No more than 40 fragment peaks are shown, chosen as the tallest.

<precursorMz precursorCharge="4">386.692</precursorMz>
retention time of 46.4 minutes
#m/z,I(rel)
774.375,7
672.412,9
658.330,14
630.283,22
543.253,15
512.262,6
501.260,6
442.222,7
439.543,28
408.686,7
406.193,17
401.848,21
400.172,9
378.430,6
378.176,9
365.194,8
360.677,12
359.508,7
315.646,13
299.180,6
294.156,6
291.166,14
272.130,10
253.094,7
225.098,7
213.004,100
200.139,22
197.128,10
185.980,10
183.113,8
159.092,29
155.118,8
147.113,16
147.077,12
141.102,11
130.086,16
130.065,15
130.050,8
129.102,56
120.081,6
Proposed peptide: NLLRC(+57.02)AWSHDGSK
Match confidence: very high, 99%
Formula: C65H102N22O20S
Monoisotopic mass: 1542.7361 Da
Matched intensity: 53%
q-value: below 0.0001
Species: Trichoplusia ni
Precursor neutral mass: 1542.739 Da
Order not shown by the fragments: N1-L2, R4-A6, G11-S12
Peak assignments: {"147.113": "y1", "291.166": "y3", "406.193": "y4", "543.253": "y5", "272.130": "y5++", "630.283": "y6", "315.646": "y6++", "408.686": "y7++", "401.848": "y10+++", "439.543": "y11+++", "129.102": "y1-H2O", "130.086": "y1-NH3", "400.172": "y7-NH3++", "200.139": "a2", "225.098": "internal-SH", "253.094": "internal-HD", "501.260": "internal-LRC(+57.02)A", "159.092": "imm(W)"}

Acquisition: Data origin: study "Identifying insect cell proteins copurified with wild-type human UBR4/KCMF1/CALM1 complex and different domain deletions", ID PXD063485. Organism: Trichoplusia ni. Experimental condition: strain: High Five cells; material: purified recombinant human UBR4/KCMF1/CALM1 complex with copurified insect proteins; extract: HisTrap affinity and size-exclusion purification. Proteins were digested with trypsin. Acquisition details: instrument Orbitrap Exploris 480, fragmentation HCD.